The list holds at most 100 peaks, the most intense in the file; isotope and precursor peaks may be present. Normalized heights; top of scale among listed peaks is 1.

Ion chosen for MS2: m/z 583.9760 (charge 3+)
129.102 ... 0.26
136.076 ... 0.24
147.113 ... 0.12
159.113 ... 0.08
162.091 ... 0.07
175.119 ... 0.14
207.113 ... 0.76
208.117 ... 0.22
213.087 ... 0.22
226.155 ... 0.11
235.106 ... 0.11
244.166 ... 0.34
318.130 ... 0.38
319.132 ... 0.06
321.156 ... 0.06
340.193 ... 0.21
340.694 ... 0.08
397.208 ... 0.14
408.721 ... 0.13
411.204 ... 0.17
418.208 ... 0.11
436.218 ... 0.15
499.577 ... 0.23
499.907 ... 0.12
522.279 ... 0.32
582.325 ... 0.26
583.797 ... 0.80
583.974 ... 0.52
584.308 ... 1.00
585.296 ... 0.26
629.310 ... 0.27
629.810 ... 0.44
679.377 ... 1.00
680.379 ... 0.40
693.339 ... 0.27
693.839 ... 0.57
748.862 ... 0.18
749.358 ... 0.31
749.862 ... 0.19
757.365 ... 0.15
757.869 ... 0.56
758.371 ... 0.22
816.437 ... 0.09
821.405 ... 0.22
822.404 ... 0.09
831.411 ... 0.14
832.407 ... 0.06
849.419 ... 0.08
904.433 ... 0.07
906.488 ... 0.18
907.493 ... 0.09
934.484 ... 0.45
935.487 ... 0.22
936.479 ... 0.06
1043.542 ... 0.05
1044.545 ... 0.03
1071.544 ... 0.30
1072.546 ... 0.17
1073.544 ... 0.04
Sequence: TQSRPGGHLHPPGPSPK, probability 0.90
Formula: C76H120N26O22
Share of listed intensity explained: 47%
Cleavages seen: 6 of 16
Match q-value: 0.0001
Source protein: Protein Wiz (Wiz, O88286)
Residues: 1125-1141
Organism: Mus musculus
Neutral mass: 1748.906 Da
Stretches of unproven order: T1-H8, P12-S15
Peak identities:
m/z 584.31: prec+++ isotope
m/z 679.38: y7
m/z 583.97: prec+++
m/z 934.48: b9
m/z 680.38: y7 isotope
m/z 244.17: y2
m/z 1071.54: b10
m/z 582.33: y6
m/z 129.10: y1-H2O
m/z 213.09: b2-NH3
m/z 935.49: b9 isotope
m/z 821.41: b8
m/z 340.19: y7++
m/z 906.49: a9
m/z 1072.55: b10 isotope
m/z 411.20: b8++
m/z 436.22: int. PPGPS
m/z 408.72: y8++
m/z 147.11: y1
m/z 226.16: y2-H2O
m/z 907.49: a9 isotope
m/z 816.44: y8
m/z 822.40: b8 isotope
m/z 340.69: y7++ isotope
m/z 1073.54: b10 2nd isotope

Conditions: Material from Mus musculus was analysed. Sample details: material: nuclear extract; extract: GFP-trap immunoprecipitate. The proteins were cleaved with trypsin. How were the spectra acquired? On Q Exactive HF-X, using HCD.